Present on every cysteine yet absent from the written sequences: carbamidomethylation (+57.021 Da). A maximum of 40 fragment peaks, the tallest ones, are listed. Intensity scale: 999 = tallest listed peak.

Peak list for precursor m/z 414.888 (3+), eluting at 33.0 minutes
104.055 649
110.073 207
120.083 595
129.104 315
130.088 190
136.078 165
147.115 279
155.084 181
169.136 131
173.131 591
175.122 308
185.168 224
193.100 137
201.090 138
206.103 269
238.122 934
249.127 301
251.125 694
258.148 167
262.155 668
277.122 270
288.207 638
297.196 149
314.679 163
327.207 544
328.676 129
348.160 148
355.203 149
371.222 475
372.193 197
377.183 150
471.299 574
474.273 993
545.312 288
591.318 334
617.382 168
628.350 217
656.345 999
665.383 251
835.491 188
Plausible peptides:
- MFEAVGHPVQK (90%)
Modified residues: none
Explained intensity: 29%
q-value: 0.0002
Protein's organism: Brochothrix thermosphacta
Peak assignments: M immonium = 104.055, H immonium = 110.073, F immonium = 120.083, y1-NH3 = 130.088, y1 = 147.115, a2 = 251.125, y2-NH3 = 258.148, y4 = 471.299, y5-NH3 = 591.318, y6 = 665.383, y8 = 835.491

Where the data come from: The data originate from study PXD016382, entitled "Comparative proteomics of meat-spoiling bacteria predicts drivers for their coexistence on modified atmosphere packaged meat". Recorded for this sample: material: bacterial cells; medium: meat simulation medium; time: exponential growth phase. For digestion, trypsin was used. For these measurements the instrument was Q Exactive HF-X and fragmentation was done by HCD.